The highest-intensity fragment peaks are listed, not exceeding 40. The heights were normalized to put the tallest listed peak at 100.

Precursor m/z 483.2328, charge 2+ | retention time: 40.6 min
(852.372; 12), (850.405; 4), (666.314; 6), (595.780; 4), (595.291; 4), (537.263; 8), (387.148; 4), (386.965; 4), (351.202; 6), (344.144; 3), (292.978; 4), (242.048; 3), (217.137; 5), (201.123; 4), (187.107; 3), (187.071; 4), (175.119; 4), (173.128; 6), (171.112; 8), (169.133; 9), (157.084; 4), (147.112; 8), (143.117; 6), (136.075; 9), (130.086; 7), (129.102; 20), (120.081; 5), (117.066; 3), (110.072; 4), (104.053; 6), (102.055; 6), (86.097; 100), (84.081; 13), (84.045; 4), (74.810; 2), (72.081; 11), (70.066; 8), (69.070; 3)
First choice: LGEEGEGFK
Match probability: 99%
Molecular formula: C42H64N10O16 | Monoisotopic mass: 964.4502 Da | Precursor error: +0.9 ppm | Matched intensity: 65% | Bonds covered: 6 of 8 | Protein match: Acyl-CoA dehydrogenase (BATR1942_16545, A0ABM5M279) | Location: 225-233
Fragment matches:
84.045	Imm-E-H2O
84.081	Imm-K-NH3
86.097	Imm-L/I
102.055	Imm-E
120.081	Imm-F
129.102	y1-H2O
130.086	y1-NH3
143.117	a2
147.112	y1
171.112	b2
187.071	internal GE
351.202	y3
537.263	y5
666.314	y6
852.372	y8

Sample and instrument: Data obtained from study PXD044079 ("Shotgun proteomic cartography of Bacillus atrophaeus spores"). Derived from Bacillus atrophaeus ATCC 9372. Sample conditions: strain: ATCC 9372; material: spores; extract: SDS-PAGE single band, trypsin digest. Digest: trypsin. Acquired on Q Exactive HF.